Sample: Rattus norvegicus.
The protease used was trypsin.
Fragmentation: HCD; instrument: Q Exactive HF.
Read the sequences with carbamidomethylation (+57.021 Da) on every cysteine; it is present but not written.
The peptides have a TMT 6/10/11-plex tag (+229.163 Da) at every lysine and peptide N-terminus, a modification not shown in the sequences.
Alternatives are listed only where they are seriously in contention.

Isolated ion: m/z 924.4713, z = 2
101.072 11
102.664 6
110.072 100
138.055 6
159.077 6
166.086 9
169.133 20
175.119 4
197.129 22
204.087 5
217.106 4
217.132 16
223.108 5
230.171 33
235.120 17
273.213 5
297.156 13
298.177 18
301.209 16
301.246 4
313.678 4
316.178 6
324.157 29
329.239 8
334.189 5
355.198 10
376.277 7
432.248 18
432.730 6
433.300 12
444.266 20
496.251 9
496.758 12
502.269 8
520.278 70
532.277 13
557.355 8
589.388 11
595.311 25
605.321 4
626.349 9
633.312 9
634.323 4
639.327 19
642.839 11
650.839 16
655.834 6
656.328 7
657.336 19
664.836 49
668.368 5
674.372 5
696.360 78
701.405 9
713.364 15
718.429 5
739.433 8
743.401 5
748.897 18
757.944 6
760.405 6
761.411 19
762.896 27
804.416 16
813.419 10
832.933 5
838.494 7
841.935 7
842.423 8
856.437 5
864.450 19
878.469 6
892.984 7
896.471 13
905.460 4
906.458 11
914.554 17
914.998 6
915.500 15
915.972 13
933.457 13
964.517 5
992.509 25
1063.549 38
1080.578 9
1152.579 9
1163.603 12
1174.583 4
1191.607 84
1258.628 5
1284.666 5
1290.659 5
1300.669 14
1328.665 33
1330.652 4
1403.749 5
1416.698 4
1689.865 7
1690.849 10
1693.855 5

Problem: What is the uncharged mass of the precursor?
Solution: 1846.928 Da [(m/z − 1.00728) × 2].

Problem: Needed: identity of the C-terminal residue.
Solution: Phenylalanine, i.e. F.

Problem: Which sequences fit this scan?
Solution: AMYTPAQAQHPVTGF
How sure: 0.99

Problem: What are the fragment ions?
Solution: [(101.072, "imm Q"), (110.072, "imm H"), (159.077, "internal TG"), (166.086, "y1"), (169.133, "internal PV-28"), (197.129, "internal PV"), (223.108, "y2"), (230.171, "whole tag"), (235.120, "internal HP"), (273.213, "a1"), (297.156, "internal PAQ"), (298.177, "internal PVT"), (301.209, "b1"), (324.157, "y3"), (334.189, "internal HPV"), (355.198, "internal PVTG"), (432.248, "b2"), (496.251, "internal PAQAQ"), (502.269, "y5-18"), (520.278, "y5"), (595.311, "b3"), (633.312, "internal PAQAQH"), (639.327, "y6-18"), (655.834, "b10-18^2"), (656.328, "b10-17^2"), (657.336, "y6"), (664.836, "b10^2"), (668.368, "a4"), (696.360, "b4"), (713.364, "b11^2"), (762.896, "b12^2"), (804.416, "b13-18^2"), (813.419, "b13^2"), (832.933, "b14-18^2"), (841.935, "b14^2"), (856.437, "y8"), (864.450, "b6"), (964.517, "a7"), (992.509, "b7"), (1063.549, "b8"), (1152.579, "y11"), (1163.603, "a9"), (1174.583, "b9-17"), (1191.607, "b9"), (1300.669, "a10"), (1328.665, "b10"), (1416.698, "y13")]

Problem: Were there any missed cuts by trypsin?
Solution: It has none.

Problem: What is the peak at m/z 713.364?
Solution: At m/z 713.364 the ion is b11^2, which denotes the first 11 residues (AMYTPAQAQHP), charge 2+.

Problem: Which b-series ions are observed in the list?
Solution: b1, b2, b3, b4, b6, b7, b8, b9, b10, b11, b12, b13 and b14.